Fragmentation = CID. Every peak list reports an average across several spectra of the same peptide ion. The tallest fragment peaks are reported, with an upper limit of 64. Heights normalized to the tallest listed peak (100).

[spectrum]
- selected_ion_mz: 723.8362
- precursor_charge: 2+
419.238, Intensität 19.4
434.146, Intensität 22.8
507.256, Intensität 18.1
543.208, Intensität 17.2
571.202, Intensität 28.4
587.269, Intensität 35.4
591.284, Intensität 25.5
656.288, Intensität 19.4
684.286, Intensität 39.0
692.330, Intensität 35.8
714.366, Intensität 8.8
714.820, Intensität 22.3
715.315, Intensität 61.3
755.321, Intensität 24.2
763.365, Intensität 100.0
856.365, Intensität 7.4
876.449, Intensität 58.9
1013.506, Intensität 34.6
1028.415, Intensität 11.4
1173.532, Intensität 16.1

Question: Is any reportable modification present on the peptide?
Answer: Affirmative: carbamidomethylation on C1 and carbamidomethylation on C3.

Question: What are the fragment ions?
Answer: y7 763.365, parent-NH3 2+ 715.315, y8 876.449, b5 684.286, y6 692.330, y10 2+ 587.269, y9 1013.506, b4 571.202, y5 591.284, b6 755.321, b3 434.146, parent-H2O 2+ 714.820, y3 419.238, a5 656.288, y9 2+ 507.256, a4 543.208, y10 1173.532, b9 1028.415, b7 856.365

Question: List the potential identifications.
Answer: C(cam)LC(cam)HLATGDMLR (prob. 99%)